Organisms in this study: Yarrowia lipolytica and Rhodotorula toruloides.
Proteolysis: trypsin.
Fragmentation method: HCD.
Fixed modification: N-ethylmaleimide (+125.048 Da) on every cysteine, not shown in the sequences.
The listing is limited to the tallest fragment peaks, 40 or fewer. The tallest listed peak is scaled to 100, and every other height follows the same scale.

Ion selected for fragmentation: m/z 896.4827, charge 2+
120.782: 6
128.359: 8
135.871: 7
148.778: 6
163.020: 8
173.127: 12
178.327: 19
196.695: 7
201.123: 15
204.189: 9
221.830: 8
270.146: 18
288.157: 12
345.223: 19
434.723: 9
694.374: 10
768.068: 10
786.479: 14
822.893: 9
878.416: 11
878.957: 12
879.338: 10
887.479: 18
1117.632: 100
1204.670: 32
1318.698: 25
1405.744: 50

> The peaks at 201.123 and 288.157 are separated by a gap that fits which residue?
The difference is 87.034, which corresponds to serine (S), residue mass 87.032.

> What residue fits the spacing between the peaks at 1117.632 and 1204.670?
The observed gap, 87.038, agrees with the residue mass of serine (S), 87.032.

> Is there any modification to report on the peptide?
No, there is none to report.

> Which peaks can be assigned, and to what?
173.127: a(2), 201.123: b(2), 270.146: b(3)-H2O, 288.157: b(3), 345.223: y(3), 694.374: y(13)-H2O++, 786.479: y(7), 887.479: p-H2O++, 1117.632: y(10), 1204.670: y(11), 1318.698: y(12), 1405.744: y(13)

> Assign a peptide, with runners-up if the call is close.
SLSVSNSPSFTVQILGR - high, 99%

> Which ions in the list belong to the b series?
b2 and b3.